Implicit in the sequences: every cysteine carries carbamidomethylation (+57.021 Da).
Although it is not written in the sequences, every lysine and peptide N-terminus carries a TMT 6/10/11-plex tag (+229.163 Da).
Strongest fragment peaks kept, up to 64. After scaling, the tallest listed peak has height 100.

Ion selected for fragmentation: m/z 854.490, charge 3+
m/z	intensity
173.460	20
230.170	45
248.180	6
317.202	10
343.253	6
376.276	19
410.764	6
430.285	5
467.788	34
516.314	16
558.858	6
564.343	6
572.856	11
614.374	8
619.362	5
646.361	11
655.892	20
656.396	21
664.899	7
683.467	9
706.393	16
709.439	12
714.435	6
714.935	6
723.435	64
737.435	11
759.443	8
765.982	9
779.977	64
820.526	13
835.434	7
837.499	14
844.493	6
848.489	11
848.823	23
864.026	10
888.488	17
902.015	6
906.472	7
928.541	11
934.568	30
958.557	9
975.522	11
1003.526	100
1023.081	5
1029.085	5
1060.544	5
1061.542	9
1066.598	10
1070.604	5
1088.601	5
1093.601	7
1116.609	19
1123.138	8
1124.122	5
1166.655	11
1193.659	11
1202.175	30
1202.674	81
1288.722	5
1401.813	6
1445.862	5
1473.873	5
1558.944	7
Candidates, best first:
  SLSELESLKLPAESNEK | good
Molecular formula: C104[13C]12H196N23[15N]3O37 | Theoretical neutral mass: 2560.4568 Da | Share of listed intensity explained: 59% | Residues the ladder does not order: none
Interpreted peaks: 1003.526 = y7; 779.977 = b10^2+; 723.435 = b9^2+; 230.170 = tag ion; 848.823 = prec-17^3+; 1116.609 = y8; 376.276 = y1; 888.488 = b6; 706.393 = y4; 837.499 = y11^2+; 646.361 = b4; 737.435 = y9^2+; 848.489 = prec-18^3+; 928.541 = b13^2+; 975.522 = b7; 1066.598 = y15^2+; 317.202 = b1; 864.026 = b12^2+; 958.557 = y13^2+; 1123.138 = y16^2+; 759.443 = b5; 1093.601 = b16^2+; 835.434 = y5; 1558.944 = b10; 906.472 = y6; 714.935 = b9-18^2+ iso1; 714.435 = b9-18^2+; 902.015 = y12^2+; 1088.601 = b8; 430.285 = b2; 1023.081 = y14^2+; 619.362 = y3; 1029.085 = b15^2+; 1445.862 = b9; 1473.873 = y9; 1070.604 = b8-18

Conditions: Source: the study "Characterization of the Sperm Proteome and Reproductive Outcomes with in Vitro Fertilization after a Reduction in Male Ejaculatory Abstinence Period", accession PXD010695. Biological source: Homo sapiens. Recorded for this sample: material: sperm from semen; clinical group: normal. The sample was digested using trypsin. Mass spectrometer Orbitrap Fusion, fragmentation HCD.